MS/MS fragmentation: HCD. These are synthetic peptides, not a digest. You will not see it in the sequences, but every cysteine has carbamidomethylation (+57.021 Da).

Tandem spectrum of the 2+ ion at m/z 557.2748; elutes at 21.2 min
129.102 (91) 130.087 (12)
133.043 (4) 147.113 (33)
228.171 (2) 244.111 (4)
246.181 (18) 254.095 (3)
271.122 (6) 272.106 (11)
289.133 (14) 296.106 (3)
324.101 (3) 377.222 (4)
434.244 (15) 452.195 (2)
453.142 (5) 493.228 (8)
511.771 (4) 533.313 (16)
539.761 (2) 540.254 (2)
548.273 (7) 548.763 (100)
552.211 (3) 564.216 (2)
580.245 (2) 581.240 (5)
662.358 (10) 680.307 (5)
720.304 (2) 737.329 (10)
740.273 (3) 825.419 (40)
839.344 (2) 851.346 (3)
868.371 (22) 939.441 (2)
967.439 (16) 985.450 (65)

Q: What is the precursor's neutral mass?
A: 1112.535 Da, obtained as 2 × (m/z − 1.00728).

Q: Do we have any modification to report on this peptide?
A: Nope.

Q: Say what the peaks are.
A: y1 147.113, y2 246.181, y3 377.222, y4 434.244, y5 533.313, y6 662.358, y7 825.419, y8 985.450, y8^2+ 493.228, b2 289.133, b3 452.195, b4 581.240, b5 680.307, b6 737.329, b7 868.371, b8 967.439, y1-H2O 129.102, y1-NH3 130.087, y2-H2O 228.171, b2-H2O 271.122, b2-NH3 272.106, b4-NH3 564.216, b6-NH3 720.304, b7-NH3 851.346, a8 939.441, p-H2O^2+ 548.273, p-NH3^2+ 548.763, internal-CY-CO 296.106, internal-CY 324.101, internal-CYE 453.142, internal-CYEV 552.211, imm(C(cam)) 133.043

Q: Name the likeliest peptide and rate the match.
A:
- KCYEVGMVK (secure)

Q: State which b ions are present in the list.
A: b2, b3, b4, b5, b6, b7 and b8.

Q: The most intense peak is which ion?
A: The signal at m/z 548.763 is annotated p-NH3^2+: the whole peptide after loss of ammonia.

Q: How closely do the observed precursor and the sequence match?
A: -0.7 ppm, based on a calculated m/z of 557.2752.